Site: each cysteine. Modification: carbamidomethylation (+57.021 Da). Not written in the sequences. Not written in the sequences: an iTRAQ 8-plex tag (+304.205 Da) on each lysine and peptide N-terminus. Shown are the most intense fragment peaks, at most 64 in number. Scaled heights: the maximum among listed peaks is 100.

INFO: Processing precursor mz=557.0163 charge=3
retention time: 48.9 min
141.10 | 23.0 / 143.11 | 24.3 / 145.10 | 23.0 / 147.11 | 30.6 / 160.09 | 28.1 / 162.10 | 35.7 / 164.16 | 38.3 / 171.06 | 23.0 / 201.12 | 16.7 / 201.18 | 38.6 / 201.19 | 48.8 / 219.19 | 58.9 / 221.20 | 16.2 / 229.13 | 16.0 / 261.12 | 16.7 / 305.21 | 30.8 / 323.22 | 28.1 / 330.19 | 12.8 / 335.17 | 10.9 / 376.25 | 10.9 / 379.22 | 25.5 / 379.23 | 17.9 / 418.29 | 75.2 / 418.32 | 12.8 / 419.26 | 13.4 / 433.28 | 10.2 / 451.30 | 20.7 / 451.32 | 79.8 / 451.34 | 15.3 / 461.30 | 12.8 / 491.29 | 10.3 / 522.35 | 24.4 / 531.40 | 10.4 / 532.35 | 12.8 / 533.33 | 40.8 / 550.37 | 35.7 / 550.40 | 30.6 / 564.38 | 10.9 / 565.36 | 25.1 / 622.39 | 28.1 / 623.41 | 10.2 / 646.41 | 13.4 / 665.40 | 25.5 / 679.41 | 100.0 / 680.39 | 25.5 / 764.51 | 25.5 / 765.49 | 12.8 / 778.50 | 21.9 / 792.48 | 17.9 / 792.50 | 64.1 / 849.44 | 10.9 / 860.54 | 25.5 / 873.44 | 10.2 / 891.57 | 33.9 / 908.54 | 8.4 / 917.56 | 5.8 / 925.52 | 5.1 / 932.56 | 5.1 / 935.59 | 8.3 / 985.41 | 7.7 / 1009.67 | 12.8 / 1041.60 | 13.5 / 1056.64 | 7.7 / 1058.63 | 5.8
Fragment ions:
  418.29 b1
  451.32 y1
  565.36 b2
  622.39 b3
  665.40 y3
  679.41 b4
  778.50 y4
  792.50 b5
  860.54 y5-NH3
  891.57 b6
Interpretation: LFGGLVLDVK
Estimated confidence: confident, 99%
Molecular formula: C65[13C]14H133N17[15N]2O19
Theoretical neutral mass: 1668.0436 Da
Precursor mass error: -9.9 ppm
Share of listed intensity explained: 31%
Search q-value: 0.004
Protein: Electroneutral sodium bicarbonate exchanger 1 (Slc4a8, Q8JZR6)
Position in protein: 449-458
Taxon: Mus musculus
Residues whose order the peaks leave open: D8-V9

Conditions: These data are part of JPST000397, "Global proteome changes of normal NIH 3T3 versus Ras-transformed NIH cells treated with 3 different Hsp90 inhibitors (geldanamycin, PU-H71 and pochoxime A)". Sample organism: Mus musculus. The sample: material: cultured fibroblast cells; time: 24 h treatment; medium: DMEM with 10% fetal bovine serum; mixed in run: normal NIH-3T3 and Ras-transformed NIH-3T3 cells treated with vehicle (DMSO), geldanamycin, PU-H71 or pochoxime A. Proteolytic enzyme: trypsin. Instrument = TripleTOF 5600.